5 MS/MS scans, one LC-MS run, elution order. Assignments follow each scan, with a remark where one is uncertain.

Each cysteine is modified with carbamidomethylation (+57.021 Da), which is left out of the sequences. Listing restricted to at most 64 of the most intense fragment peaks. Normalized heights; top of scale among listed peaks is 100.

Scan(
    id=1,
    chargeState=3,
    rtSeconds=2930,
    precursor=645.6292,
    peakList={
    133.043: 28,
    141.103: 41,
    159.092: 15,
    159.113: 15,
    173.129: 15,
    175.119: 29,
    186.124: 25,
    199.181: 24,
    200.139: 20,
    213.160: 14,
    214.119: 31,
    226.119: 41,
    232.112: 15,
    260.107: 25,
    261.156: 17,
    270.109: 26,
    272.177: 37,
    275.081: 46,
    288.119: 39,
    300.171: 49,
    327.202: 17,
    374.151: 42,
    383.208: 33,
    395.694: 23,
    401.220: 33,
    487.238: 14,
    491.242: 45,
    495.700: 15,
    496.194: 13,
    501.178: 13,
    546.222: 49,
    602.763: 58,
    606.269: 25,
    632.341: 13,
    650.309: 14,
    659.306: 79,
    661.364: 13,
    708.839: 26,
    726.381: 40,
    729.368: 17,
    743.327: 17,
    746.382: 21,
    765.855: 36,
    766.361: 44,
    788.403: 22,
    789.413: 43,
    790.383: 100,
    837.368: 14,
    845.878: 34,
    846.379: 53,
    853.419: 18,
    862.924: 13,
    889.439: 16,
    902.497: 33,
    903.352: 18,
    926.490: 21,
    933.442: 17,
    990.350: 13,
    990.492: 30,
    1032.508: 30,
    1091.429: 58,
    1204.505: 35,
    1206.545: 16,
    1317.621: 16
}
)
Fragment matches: [(175.119, "y1 +R"), (491.242, "y4 +GVC"), (606.269, "y5 +D"), (743.327, "y6 +H"), (903.352, "y7 +C"), (495.700, "y8++ +S"), (1091.429, "y9 +T"), (546.222, "y9++"), (1204.505, "y10 +L"), (602.763, "y10++"), (1317.621, "y11 +L"), (659.306, "y11++"), (708.839, "y12++ +V"), (765.855, "y13++ +N"), (845.878, "y14++ +C"), (650.309, "y11-H2O++"), (837.368, "y14-NH3++"), (226.119, "b3-H2O"), (501.178, "b5-NH3"), (926.490, "b9-H2O"), (327.202, "NVL internal"), (374.151, "VCN internal"), (487.238, "CNVL internal"), (133.043, "immonium C(cam)"), (766.361, "y13++ isotope"), (846.379, "y14++ isotope")]
Top candidate: GSVCNVLLTSCHDGVCR selected as M+1 (0.75) or GSVCN[+0.9840]VLLTSCHDGVCR (0.15)
The extra dalton could be deamidation or an isotope peak.
Protein: DmX-like protein 2 (Dmxl2, Q8BPN8)
Position in protein: 250-266

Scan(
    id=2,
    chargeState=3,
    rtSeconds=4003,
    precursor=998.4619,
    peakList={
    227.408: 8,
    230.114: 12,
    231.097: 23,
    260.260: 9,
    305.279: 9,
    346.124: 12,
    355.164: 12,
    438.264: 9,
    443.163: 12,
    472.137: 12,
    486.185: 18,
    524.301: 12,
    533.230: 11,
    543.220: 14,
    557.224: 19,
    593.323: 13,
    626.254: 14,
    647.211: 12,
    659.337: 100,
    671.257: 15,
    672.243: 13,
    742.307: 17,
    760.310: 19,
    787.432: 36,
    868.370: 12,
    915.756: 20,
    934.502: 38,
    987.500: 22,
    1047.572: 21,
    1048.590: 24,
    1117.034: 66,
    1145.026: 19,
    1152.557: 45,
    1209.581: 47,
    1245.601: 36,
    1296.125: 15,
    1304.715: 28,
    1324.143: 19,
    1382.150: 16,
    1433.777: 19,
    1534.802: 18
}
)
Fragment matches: [(659.337, "y6"), (787.432, "y7 +K"), (934.502, "y8 +F"), (1047.572, "y9 +I"), (524.301, "y9++"), (1304.715, "y12 +GTV"), (1433.777, "y13 +E"), (1534.802, "y14 +T"), (987.500, "y17++ +YEF"), (1117.034, "y20++ +GSD"), (1152.557, "y21++ +A"), (1209.581, "y22++ +N"), (1324.143, "y25++ +GTA"), (231.097, "b2 +TE"), (346.124, "b3 +D"), (760.310, "b8"), (486.185, "b5-H2O"), (557.224, "b6-H2O"), (671.257, "b7-H2O"), (672.243, "b7-NH3"), (742.307, "b8-H2O"), (230.114, "TQ internal")]
Top candidate: TEDGTANAGSDYEFTEGTVIFKPGETQK selected as M+1 (0.85)
Order taken from the database: T1-E2, G4-A6, G9-D11, Y12-F14, G17-V19, P23-K28

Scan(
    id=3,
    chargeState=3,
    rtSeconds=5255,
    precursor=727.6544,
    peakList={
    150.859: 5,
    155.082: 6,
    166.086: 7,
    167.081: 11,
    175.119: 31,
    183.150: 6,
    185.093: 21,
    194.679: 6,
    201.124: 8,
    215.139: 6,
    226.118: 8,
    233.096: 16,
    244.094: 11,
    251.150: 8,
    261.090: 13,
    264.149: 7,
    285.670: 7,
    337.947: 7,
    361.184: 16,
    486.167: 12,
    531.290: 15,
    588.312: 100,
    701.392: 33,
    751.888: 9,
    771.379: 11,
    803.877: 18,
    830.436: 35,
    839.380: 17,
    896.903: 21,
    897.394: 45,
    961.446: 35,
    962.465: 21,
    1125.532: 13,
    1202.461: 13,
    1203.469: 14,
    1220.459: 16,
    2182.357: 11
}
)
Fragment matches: -
Top candidate: no peptide assigned

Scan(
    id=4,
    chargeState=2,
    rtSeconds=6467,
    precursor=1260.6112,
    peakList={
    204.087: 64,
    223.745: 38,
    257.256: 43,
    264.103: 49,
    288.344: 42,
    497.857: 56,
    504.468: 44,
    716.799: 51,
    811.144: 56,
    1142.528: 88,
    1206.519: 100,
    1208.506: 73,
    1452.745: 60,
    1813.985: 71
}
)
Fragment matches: -
Top candidate: unassigned

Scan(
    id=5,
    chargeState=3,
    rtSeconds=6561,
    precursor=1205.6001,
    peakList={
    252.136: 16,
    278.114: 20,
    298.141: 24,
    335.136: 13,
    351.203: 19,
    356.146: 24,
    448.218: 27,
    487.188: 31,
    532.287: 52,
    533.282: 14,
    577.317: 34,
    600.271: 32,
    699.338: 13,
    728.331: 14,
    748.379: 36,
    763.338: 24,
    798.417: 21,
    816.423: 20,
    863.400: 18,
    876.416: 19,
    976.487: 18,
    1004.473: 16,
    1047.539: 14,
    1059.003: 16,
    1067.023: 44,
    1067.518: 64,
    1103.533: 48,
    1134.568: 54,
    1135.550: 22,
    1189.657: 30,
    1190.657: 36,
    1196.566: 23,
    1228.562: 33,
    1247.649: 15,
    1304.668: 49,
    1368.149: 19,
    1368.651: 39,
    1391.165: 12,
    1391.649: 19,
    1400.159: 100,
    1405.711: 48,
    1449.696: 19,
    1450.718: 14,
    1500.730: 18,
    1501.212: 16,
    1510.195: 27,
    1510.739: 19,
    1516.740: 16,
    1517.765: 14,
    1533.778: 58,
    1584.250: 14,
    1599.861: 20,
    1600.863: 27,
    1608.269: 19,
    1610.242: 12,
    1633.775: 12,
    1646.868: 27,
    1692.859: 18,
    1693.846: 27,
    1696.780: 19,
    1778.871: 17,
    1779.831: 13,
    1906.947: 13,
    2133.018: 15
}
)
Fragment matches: [(577.317, "y4"), (1103.533, "y9"), (1228.562, "y21++"), (1400.159, "y24++ +PFV"), (1449.696, "y25++ +V"), (1584.250, "y28++ +PAT"), (448.218, "b4"), (816.423, "b8"), (1135.550, "b21++"), (1196.566, "y21-CH4SO++"), (1368.149, "y24-CH4SO++"), (1391.165, "y24-H2O++"), (1391.649, "y24-NH3++"), (699.338, "b7-H2O"), (798.417, "b8-H2O"), (335.136, "GYN internal"), (1368.651, "y24-CH4SO++ isotope")]
Top candidate: IGYNPATVPFVPISGWHGDNM[+15.9949]LEPSPNMPWFK (0.35)

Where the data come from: The biological source of the sample is Mus musculus. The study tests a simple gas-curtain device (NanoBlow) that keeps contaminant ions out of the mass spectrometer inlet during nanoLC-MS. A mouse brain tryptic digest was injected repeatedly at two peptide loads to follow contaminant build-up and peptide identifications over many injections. Sample details: material: brain tryptic digest; dose: 100 ng peptide injected. Peptides were produced with trypsin as the protease. The instrument was Q Exactive, and the fragmentation method was HCD.